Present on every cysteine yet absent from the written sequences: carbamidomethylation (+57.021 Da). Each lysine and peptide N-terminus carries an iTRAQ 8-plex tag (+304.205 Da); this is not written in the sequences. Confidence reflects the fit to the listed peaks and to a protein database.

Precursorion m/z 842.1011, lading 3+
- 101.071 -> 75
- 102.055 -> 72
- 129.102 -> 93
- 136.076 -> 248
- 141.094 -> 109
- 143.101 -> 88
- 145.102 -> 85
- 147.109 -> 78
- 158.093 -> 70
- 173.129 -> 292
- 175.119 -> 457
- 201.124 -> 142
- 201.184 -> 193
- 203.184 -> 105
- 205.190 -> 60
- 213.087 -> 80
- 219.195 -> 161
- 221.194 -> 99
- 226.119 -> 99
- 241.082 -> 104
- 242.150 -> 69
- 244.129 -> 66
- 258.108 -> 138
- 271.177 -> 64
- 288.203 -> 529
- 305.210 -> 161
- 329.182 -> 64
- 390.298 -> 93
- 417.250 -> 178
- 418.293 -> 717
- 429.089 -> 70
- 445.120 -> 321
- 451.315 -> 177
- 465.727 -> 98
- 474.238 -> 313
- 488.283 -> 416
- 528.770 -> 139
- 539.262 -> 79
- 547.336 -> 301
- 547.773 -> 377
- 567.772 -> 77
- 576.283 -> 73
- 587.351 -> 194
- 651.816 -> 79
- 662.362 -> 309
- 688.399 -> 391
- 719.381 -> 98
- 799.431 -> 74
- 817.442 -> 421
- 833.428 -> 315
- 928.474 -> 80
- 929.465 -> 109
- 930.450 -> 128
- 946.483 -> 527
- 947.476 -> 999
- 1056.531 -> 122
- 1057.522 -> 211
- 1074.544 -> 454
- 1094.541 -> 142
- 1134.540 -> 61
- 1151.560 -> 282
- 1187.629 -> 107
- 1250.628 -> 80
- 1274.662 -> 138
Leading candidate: IEDGNNFGVSIQEETVAELR (confidence 99%)
Chemical formula: C101[13C]7H174N29[15N]O39; Monoisotopic mass: 2523.2760 Da; Backbone bonds with an ion: 19 of 19; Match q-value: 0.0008
Ions assigned:
- 101.071 -> 75 [imm(Q)]
- 102.055 -> 72 [imm(E)]
- 129.102 -> 93 [?]
- 136.076 -> 248 [?]
- 141.094 -> 109 [?]
- 143.101 -> 88 [?]
- 145.102 -> 85 [?]
- 147.109 -> 78 [?]
- 158.093 -> 70 [y1-NH3]
- 173.129 -> 292 [internal SI-CO]
- 175.119 -> 457 [y1]
- 201.124 -> 142 [internal SI]
- 201.184 -> 193 [?]
- 203.184 -> 105 [?]
- 205.190 -> 60 [?]
- 213.087 -> 80 [?]
- 219.195 -> 161 [?]
- 221.194 -> 99 [?]
- 226.119 -> 99 [internal GVS-H2O]
- 241.082 -> 104 [?]
- 242.150 -> 69 [internal IQ]
- 244.129 -> 66 [internal GVS]
- 258.108 -> 138 [internal QE]
- 271.177 -> 64 [y2-NH3]
- 288.203 -> 529 [y2]
- 305.210 -> 161 [tag ion]
- 329.182 -> 64 [internal SIQ]
- 390.298 -> 93 [a1]
- 417.250 -> 178 [y3]
- 418.293 -> 717 [b1]
- 429.089 -> 70 [?]
- 445.120 -> 321 [?]
- 451.315 -> 177 [?]
- 465.727 -> 98 [?]
- 474.238 -> 313 [?]
- 488.283 -> 416 [y4]
- 528.770 -> 139 [y9-H2O 2+]
- 539.262 -> 79 [?]
- 547.336 -> 301 [b2]
- 547.773 -> 377 [?]
- 567.772 -> 77 [?]
- 576.283 -> 73 [?]
- 587.351 -> 194 [y5]
- 651.816 -> 79 [?]
- 662.362 -> 309 [b3]
- 688.399 -> 391 [y6]
- 719.381 -> 98 [b4]
- 799.431 -> 74 [y7-H2O]
- 817.442 -> 421 [y7]
- 833.428 -> 315 [b5]
- 928.474 -> 80 [y8-H2O]
- 929.465 -> 109 [b6-H2O]
- 930.450 -> 128 [b6-NH3]
- 946.483 -> 527 [y8]
- 947.476 -> 999 [b6]
- 1056.531 -> 122 [y9-H2O]
- 1057.522 -> 211 [y9-NH3]
- 1074.544 -> 454 [y9]
- 1094.541 -> 142 [b7]
- 1134.540 -> 61 [b8-NH3]
- 1151.560 -> 282 [b8]
- 1187.629 -> 107 [y10]
- 1250.628 -> 80 [b9]
- 1274.662 -> 138 [y11]

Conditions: The sample comes from Rattus rattus. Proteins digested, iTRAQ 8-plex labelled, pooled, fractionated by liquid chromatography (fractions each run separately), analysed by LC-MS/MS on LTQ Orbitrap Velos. Recorded for this sample: material: INS-1E insulinoma cells; strain: INS-1E. The protein sample was treated with trypsin for digestion. The instrument in this experiment was LTQ Orbitrap Velos; ions were fragmented by HCD.